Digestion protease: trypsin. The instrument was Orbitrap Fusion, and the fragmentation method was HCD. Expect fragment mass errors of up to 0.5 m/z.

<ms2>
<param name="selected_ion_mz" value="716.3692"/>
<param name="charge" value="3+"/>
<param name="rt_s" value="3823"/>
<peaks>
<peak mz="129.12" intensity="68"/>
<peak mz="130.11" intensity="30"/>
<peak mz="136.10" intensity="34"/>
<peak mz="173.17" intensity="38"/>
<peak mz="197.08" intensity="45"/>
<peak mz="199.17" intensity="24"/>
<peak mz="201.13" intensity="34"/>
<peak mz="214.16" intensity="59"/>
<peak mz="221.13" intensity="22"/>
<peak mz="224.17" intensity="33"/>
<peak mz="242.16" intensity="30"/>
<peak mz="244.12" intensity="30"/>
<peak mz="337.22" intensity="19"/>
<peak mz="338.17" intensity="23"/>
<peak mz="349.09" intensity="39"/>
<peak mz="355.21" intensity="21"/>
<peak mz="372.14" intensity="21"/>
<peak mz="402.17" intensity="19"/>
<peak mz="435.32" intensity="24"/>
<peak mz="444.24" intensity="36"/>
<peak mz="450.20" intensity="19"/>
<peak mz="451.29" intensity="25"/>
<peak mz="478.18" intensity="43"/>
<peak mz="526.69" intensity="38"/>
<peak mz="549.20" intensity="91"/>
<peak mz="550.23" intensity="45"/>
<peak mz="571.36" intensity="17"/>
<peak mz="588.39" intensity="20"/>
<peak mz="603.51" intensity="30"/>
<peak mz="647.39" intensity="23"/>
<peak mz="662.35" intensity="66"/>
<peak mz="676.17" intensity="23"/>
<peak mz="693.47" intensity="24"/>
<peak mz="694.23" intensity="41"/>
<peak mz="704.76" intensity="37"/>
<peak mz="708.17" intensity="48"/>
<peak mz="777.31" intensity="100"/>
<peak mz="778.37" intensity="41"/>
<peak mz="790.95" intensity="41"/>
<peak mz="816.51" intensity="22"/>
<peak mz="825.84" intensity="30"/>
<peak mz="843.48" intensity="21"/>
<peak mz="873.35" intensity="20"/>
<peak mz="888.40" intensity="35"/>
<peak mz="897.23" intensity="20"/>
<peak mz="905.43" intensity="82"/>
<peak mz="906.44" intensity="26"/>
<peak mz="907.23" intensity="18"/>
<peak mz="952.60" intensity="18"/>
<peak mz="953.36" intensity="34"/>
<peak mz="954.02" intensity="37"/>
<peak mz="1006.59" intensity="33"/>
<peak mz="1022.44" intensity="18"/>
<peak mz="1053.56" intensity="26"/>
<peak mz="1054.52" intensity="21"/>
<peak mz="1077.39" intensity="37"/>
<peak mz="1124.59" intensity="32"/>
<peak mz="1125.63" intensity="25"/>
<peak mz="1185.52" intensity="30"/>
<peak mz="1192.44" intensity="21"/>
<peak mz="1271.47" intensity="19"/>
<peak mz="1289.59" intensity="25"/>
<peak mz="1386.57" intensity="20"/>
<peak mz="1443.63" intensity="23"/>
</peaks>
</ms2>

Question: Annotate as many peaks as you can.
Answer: {"y7": 777.31, "y5": 549.20, "y8": 905.43, "y6": 662.35, "a2": 214.16, "y5 isotope": 550.23, "y4": 478.18, "y7 isotope": 778.37, "y15^2": 790.95, "y13^2": 694.23, "y3": 349.09, "y10": 1077.39, "y18^2": 953.36, "y9": 1006.59, "b2": 242.16, "b10-NH3": 1053.56, "y8 isotope": 906.44, "b4-NH3": 451.29, "y12": 1289.59, "y14": 1443.63, "b3-NH3": 338.17, "y11": 1192.44, "b3": 355.21, "b10-NH3 isotope": 1054.52, "y17^2": 897.23, "y13": 1386.57, "b4-H2O": 450.20, "b3-H2O": 337.22, "b11^2": 571.36}

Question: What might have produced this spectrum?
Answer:
#1 QLIIVHGPPDATQDLAEACR (0.99)

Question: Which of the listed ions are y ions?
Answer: y3, y4, y5, y6, y7, y8, y9, y10, y11, y12, y13, y14, y15, y17 and y18.

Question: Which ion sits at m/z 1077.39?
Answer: What appears at m/z 1077.39 is y10, namely the last 10 residues (ATQDLAEACR), charge 1+.

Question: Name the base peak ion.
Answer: m/z 777.31: y7, the last 7 residues (DLAEACR), charge 1+.

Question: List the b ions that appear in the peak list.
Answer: b2, b3 and b11.